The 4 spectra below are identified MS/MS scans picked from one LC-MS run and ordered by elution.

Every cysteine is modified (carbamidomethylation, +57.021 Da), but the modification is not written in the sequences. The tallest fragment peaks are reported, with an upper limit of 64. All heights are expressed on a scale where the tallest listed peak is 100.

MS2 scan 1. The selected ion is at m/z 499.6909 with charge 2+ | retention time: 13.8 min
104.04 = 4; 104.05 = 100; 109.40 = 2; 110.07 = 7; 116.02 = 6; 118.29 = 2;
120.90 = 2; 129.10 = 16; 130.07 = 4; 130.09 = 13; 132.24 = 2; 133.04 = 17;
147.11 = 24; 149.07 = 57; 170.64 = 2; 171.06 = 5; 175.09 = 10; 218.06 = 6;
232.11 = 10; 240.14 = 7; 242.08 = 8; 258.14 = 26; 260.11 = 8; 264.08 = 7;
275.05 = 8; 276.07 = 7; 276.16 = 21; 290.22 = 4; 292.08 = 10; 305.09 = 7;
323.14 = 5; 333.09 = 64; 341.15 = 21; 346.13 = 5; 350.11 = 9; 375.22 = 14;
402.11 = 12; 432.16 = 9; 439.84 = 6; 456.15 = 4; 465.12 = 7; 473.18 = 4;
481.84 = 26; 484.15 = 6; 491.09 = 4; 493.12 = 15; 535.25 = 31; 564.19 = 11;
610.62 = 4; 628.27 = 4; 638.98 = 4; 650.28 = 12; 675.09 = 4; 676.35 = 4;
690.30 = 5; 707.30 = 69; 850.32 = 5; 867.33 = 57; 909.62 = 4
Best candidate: MCGDCVEK, very strong
Fragment ions:
| m/z | ion |
|---|---|
| 104.05 | immonium M |
| 707.30 | y6 |
| 333.09 | internal-CGD |
| 867.33 | y7 |
| 535.25 | y4 |
| 258.14 | y2-18 |
| 147.11 | y1 |
| 276.16 | y2 |
| 133.04 | immonium C(cam) |
| 129.10 | y1-18 |
| 493.12 | internal-CGDC |
| 375.22 | y3 |
| 130.09 | y1-17 |
| 650.28 | y5 |
| 292.08 | b2 |
| 232.11 | internal-CV-28 |
| 432.16 | internal-GDCV |
| 260.11 | internal-CV |
| 264.08 | a2 |
| 276.07 | internal-DC |
| 218.06 | internal-CG |

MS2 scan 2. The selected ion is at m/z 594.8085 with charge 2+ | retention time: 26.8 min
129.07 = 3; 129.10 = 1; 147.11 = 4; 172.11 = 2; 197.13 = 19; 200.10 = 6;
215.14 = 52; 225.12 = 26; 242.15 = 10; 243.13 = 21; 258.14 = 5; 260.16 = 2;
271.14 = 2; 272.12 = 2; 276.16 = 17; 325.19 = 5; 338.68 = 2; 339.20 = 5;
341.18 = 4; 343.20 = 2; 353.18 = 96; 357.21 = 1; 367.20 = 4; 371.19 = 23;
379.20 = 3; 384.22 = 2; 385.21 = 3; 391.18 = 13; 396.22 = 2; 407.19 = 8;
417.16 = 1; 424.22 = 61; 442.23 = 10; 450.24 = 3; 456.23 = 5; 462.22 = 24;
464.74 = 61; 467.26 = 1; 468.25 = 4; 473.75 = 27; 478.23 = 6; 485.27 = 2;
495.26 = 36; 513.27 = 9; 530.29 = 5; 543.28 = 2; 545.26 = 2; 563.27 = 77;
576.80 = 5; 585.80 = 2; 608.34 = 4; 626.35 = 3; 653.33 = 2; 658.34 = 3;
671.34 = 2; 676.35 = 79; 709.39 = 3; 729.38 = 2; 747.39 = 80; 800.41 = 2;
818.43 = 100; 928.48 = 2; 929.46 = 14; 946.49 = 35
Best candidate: ELQAALTADEK, very strong
Fragment ions:
| m/z | ion |
|---|---|
| 818.43 | y8 |
| 353.18 | b3-18 |
| 747.39 | y7 |
| 676.35 | y6 |
| 563.27 | y5 |
| 424.22 | b4-18 |
| 464.74 | y9-18^2 |
| 215.14 | a2 |
| 495.26 | b5-18 |
| 946.49 | y9 |
| 473.75 | y9^2 |
| 225.12 | b2-18 |
| 462.22 | y4 |
| 371.19 | b3 |
| 243.13 | b2 |
| 276.16 | y2 |
| 929.46 | y9-17 |
| 391.18 | y3 |
| 242.15 | internal-LQ |
| 442.23 | b4 |
| 513.27 | b5 |
| 200.10 | internal-QA |
| 258.14 | y2-18 |
| 608.34 | b6-18 |
| 147.11 | y1 |
| 626.35 | b6 |
| 658.34 | y6-18 |
| 709.39 | b7-18 |
| 800.41 | y8-18 |
| 485.27 | a5 |
| 271.14 | internal-QAA |
| 729.38 | y7-18 |
| 928.48 | y9-18 |
| 545.26 | y5-18 |
| 585.80 | parent-18^2 |
| 172.11 | internal-QA-28 |
| 384.22 | internal-LQAA |
| 338.68 | y6^2 |
| 343.20 | a3 |
| 357.21 | internal-AALT |
| 417.16 | internal-TADE |
| 129.10 | y1-18 |

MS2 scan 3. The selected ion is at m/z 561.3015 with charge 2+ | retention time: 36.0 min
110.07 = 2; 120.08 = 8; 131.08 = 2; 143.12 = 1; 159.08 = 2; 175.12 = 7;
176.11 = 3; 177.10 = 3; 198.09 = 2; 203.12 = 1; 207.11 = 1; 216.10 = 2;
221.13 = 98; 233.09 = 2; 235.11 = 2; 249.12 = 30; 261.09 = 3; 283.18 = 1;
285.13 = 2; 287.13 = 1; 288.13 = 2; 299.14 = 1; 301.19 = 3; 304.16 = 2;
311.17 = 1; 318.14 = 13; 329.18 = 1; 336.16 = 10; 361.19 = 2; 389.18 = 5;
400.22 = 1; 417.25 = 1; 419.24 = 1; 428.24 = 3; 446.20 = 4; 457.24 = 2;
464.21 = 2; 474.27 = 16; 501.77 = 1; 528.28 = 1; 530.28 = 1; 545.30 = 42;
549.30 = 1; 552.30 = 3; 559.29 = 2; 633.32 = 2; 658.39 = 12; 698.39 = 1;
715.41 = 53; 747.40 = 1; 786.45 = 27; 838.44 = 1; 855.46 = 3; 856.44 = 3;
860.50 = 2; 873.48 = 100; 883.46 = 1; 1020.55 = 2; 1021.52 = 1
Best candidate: TFSAGIAGLER, very strong
Fragment ions:
| m/z | ion |
|---|---|
| 873.48 | y9 |
| 221.13 | a2 |
| 715.41 | y7 |
| 545.30 | y5 |
| 249.12 | b2 |
| 786.45 | y8 |
| 474.27 | y4 |
| 318.14 | b3-18 |
| 658.39 | y6 |
| 336.16 | b3 |
| 120.08 | immonium F |
| 175.12 | y1 |
| 389.18 | b4-18 |
| 446.20 | b5-18 |
| 552.30 | parent-18^2 |
| 159.08 | internal-SA |
| 235.11 | internal-FS |
| 559.29 | b6-18 |
| 304.16 | y2 |
| 216.10 | internal-SAG |
| 198.09 | internal-SAG-18 |
| 457.24 | y4-17 |
| 464.21 | b5 |
| 1020.55 | y10 |
| 131.08 | internal-SA-28 |
| 329.18 | internal-SAGI |
| 501.77 | y10-18^2 |
| 528.28 | y5-17 |
| 287.13 | y2-17 |
| 207.11 | internal-FS-28 |
| 417.25 | y3 |
| 400.22 | y3-17 |
| 698.39 | y7-17 |

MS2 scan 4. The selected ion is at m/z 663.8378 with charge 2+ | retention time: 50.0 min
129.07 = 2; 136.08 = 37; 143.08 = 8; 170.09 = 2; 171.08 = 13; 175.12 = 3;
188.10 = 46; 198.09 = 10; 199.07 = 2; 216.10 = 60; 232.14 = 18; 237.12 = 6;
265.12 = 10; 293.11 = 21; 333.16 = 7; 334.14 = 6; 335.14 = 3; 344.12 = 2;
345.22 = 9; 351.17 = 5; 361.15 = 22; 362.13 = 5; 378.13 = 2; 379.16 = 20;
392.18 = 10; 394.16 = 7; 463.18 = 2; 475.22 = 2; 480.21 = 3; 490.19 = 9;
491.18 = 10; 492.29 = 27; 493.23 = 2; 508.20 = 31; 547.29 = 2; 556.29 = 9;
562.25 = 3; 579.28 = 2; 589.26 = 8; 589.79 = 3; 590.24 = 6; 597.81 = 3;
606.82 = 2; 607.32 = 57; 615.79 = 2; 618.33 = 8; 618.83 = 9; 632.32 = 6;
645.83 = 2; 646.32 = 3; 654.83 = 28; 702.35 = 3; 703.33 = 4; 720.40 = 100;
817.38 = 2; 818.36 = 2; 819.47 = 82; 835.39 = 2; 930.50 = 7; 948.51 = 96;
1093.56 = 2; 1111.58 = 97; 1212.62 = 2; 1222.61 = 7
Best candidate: NTYEVLDFLGR, very strong
Fragment ions:
| m/z | ion |
|---|---|
| 720.40 | y6 |
| 1111.58 | y9 |
| 948.51 | y8 |
| 819.47 | y7 |
| 216.10 | b2 |
| 607.32 | y5 |
| 188.10 | a2 |
| 136.08 | immonium Y |
| 508.20 | b4 |
| 654.83 | parent-18^2 |
| 492.29 | y4 |
| 361.15 | b3-18 |
| 293.11 | internal-YE |
| 379.16 | b3 |
| 232.14 | y2 |
| 265.12 | internal-TY |
| 392.18 | internal-YEV |
| 491.18 | b4-17 |
| 198.09 | b2-18 |
| 345.22 | y3 |
| 490.19 | b4-18 |
| 556.29 | y9^2 |
| 589.26 | b5-18 |
| 930.50 | y8-18 |
| 394.16 | internal-TYE |
| 237.12 | internal-TY-28 |
| 351.17 | a3 |
| 362.13 | b3-17 |
| 703.33 | b6-17 |
| 702.35 | b6-18 |
| 175.12 | y1 |
| 597.81 | y10-18^2 |
| 547.29 | y9-18^2 |
| 1093.56 | y9-18 |
| 1212.62 | y10 |
| 493.23 | internal-TYEV |
| 199.07 | b2-17 |
| 818.36 | b7-17 |
| 606.82 | y10^2 |
| 835.39 | b7 |
| 817.38 | b7-18 |

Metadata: The sample: run type: standard. The peptide ions were fragmented by HCD. Material: synthetic peptides.